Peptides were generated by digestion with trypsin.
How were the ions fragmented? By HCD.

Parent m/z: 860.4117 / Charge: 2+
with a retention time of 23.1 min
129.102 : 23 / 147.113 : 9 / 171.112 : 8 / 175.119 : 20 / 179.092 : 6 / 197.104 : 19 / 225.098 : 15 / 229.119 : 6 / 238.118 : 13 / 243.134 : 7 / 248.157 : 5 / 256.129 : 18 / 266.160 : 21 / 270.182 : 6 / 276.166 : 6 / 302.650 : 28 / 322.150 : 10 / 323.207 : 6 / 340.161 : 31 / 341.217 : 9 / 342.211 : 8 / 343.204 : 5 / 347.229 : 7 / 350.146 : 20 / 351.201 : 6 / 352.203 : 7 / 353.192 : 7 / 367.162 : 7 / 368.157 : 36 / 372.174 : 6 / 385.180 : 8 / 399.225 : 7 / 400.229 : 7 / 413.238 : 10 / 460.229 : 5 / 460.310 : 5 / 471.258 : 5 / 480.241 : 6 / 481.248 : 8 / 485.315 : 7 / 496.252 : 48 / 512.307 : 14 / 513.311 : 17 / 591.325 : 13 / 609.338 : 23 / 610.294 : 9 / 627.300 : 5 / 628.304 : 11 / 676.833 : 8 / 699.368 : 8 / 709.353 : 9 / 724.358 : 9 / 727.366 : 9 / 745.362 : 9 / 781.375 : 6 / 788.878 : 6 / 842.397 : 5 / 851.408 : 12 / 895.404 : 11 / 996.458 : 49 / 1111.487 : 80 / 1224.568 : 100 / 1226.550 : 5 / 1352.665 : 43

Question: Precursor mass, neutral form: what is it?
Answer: 1718.809 Da, where the mass equals 2 times (m/z − 1.00728).

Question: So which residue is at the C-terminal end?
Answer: Arginine [R].

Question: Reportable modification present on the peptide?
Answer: Yes, report acetylation on the N-terminus and carbamidomethylation on C9.

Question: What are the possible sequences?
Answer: [Acetyl]-TSHKIDTNC[Carbamidomethyl]MTLTR - 99%

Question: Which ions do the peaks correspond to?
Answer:
y1	175.119
int. SH-CO	197.104
int. SH	225.098
int. ID	229.119
int. HK	266.160
y2	276.166
a3	340.161
b3-H2O	350.146
int. SHK	353.192
b3	368.157
b4	496.252
b5-H2O	591.325
b5	609.338
y11²⁺	676.833
b6	724.358
y12²⁺	745.362
y6	781.375
y13²⁺	788.878
precursor-H2O²⁺	851.408
y7	895.404
y8	996.458
y9	1111.487
y10	1224.568
y11	1352.665

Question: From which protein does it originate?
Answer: Fructose-1,6-bisphosphatase isozyme 2 (EmuJ_000261600, A0A087W2S3), residues 23 to 36; the same sequence is also encoded elsewhere (other genes: 1).

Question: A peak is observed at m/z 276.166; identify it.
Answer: m/z: 276.166 | Ion: y2 | Description: the last 2 residues (TR), charge 1+

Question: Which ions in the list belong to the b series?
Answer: b3, b4, b5 and b6.